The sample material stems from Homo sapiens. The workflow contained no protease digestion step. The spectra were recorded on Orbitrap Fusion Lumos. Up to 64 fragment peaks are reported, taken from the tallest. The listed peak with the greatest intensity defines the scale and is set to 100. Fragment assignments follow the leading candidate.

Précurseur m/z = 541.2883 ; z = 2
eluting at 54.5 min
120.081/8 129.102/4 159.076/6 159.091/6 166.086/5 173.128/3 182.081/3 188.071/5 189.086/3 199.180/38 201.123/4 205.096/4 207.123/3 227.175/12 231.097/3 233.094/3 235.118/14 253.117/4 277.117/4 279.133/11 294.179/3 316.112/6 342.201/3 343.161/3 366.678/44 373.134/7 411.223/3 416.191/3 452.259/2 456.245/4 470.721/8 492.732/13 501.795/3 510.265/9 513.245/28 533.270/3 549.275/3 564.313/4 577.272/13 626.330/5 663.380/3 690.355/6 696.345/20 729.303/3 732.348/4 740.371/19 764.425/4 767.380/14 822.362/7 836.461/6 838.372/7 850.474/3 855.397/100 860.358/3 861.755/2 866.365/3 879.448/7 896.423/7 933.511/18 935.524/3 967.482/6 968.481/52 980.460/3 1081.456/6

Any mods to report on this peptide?
No, none to report.

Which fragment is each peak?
{"182.081": "y1", "199.180": "a2", "207.123": "int. PH-28", "227.175": "b2", "235.118": "int. PH", "279.133": "y2", "342.201": "b3", "343.161": "int. LDN", "416.191": "y3", "456.245": "b4", "513.245": "y4", "626.330": "y5", "740.371": "y6", "838.372": "y7-17", "855.397": "y7", "968.481": "y8"}

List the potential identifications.
ILDNLPHPY (confident)

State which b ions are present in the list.
b2, b3 and b4.

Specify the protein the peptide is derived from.
Sortilin-related receptor (SORL1, Q92673), residues 956 to 964.

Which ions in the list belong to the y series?
y1, y2, y3, y4, y5, y6, y7 and y8.